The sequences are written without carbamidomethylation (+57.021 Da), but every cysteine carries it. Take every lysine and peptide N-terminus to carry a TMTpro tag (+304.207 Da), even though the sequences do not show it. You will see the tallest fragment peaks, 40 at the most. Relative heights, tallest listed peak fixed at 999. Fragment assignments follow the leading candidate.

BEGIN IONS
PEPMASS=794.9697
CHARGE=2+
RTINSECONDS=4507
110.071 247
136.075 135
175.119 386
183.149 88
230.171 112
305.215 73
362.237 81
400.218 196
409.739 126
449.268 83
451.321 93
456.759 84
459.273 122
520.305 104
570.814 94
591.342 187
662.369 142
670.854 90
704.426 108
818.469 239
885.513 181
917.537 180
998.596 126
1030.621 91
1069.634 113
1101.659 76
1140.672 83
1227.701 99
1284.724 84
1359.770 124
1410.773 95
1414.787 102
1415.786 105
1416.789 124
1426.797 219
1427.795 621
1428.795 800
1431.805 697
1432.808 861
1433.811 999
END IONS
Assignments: y1 +R (175.119); y9 (885.513); y10 +L (998.596); y11 +A (1069.634); y12 +A (1140.672); y13 +S (1227.701); b1 +G (362.237); b2 +S (449.268); b3 +A (520.305); b4 +A (591.342); b5 +L (704.426); b7 +GG (818.469); b8 +V (917.537); b9 +L (1030.621); b10 +A (1101.659); whole tag (305.215)
Possible identities: {"GSAALGGVLALAER": "99%"}
Molecular formula: C63[13C]7H122N18[15N]2O21
Explained intensity: 26%
Cleavages seen: 10 of 13
Protein match: Mitotic-spindle organizing protein 2A (MZT2A, Q6P582)
Taxon: Homo sapiens
Observed mass: 1587.925 Da
Stretches of unproven order: L11-E13

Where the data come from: The sample was prepared from Homo sapiens. Protease: trypsin. Ions fragmented via HCD.